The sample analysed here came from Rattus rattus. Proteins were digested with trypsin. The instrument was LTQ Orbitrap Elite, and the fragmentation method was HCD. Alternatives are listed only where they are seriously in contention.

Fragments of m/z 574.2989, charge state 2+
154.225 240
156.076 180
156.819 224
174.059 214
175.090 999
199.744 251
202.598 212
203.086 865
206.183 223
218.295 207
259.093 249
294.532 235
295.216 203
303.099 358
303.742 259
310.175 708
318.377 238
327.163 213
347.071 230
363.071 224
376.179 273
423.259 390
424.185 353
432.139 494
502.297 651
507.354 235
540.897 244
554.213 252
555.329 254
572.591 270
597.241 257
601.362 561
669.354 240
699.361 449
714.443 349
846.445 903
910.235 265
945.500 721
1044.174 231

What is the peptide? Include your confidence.
  AMVFEFLYK	99%

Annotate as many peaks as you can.
175.09 (a(2)) | 203.09 (b(2)) | 310.18 (y(2)) | 423.26 (y(3)) | 424.19 (int(FEF)) | 699.36 (y(5)) | 846.45 (y(6)) | 945.50 (y(7))

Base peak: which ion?
It is a(2) at m/z 175.090: the first 2 residues (AM), charge 1+, minus CO.

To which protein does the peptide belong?
AP-2 complex subunit mu (Ap2m1, P84092, Rattus norvegicus), residues 76 to 84.

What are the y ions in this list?
y2, y3, y5, y6 and y7.

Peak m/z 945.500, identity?
The peak at m/z 945.500 comes from y(7), that is, the last 7 residues (VFEFLYK), charge 1+.